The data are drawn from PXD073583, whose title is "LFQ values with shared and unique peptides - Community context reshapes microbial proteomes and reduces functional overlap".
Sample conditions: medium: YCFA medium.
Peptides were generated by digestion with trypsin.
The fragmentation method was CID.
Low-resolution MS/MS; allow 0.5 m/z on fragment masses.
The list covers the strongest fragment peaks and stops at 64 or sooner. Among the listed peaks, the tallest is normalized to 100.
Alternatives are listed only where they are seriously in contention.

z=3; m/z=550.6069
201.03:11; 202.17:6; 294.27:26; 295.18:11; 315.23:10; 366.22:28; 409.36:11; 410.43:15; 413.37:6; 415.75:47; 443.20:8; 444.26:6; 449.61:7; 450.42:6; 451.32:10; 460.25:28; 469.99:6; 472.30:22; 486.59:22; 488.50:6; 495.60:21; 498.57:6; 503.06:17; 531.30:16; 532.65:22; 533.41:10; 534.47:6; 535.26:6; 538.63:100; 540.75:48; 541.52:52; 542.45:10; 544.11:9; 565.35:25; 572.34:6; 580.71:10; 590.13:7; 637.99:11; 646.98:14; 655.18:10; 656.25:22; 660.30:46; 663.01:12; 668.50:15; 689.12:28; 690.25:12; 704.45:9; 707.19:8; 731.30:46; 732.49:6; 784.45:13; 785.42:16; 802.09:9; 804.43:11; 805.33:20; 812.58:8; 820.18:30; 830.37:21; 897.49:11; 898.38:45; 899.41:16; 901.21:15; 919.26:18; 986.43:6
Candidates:
1. ELDYWIVAEDTPAK (99%)
Mass error: +0.3 ppm
Intensity explained: 39%
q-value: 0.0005
Protein: Alpha-D-xyloside xylohydrolase (SAMN02745229_02850, A0A1M5ZZU1)
Precursor neutral mass: 1648.799 Da
Stretches of unproven order: E1-L2, D10-T11, P12-K14
Identified fragments: y2-NH3 at 201.03, y3 at 315.23, y7²⁺ at 366.22, y8²⁺ at 415.75, b7-H2O²⁺ at 451.32, b7²⁺ at 460.25, y9²⁺ at 472.30, b8²⁺ at 495.60, b4-H2O at 503.06, y5 at 531.30, y10²⁺ at 565.35, y11²⁺ at 646.98, y6 at 660.30, b11²⁺ at 668.50, y12²⁺ at 704.45, b5 at 707.19, y7 at 731.30, y7 13C at 732.49, b6 at 820.18, y8 at 830.37, b7 at 919.26